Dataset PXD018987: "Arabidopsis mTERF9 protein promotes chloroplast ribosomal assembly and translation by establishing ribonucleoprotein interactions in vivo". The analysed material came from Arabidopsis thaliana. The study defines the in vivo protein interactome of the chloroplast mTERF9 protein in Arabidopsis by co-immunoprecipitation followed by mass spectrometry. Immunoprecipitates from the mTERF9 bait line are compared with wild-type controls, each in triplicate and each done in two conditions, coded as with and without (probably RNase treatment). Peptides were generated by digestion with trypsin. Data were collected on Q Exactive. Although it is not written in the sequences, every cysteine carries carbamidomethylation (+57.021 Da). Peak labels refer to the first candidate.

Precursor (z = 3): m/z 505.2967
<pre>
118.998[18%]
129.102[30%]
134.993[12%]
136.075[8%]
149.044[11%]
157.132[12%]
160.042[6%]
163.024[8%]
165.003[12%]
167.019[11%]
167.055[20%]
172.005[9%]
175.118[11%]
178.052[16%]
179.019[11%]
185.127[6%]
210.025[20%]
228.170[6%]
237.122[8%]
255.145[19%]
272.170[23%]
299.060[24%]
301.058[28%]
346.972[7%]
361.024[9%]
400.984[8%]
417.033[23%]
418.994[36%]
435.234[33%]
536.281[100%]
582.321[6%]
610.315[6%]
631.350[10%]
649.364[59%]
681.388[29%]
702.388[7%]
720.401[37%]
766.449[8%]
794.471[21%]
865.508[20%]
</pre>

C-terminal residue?
Arginine, i.e. R.

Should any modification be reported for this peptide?
Negative.

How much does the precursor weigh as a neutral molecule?
1512.868 Da. Working: subtract the proton mass 1.00728 from the m/z, then multiply by 3.

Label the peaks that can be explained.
[(136.08, "Y immonium"), (157.13, "internal-LA-CO"), (175.12, "y1"), (185.13, "internal-LA"), (228.17, "b2"), (255.15, "y2-NH3"), (272.17, "y2"), (435.23, "y3"), (536.28, "y4"), (631.35, "y5-H2O"), (649.36, "y5"), (681.39, "b7"), (702.39, "y6-H2O"), (720.40, "y6"), (794.47, "b8"), (865.51, "b9")]

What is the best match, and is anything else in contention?
VKGPLGELALTYPR (99%)

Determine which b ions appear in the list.
b2, b7, b8 and b9.

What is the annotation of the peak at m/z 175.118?
It is y1 at m/z 175.118: the last residue (R), charge 1+.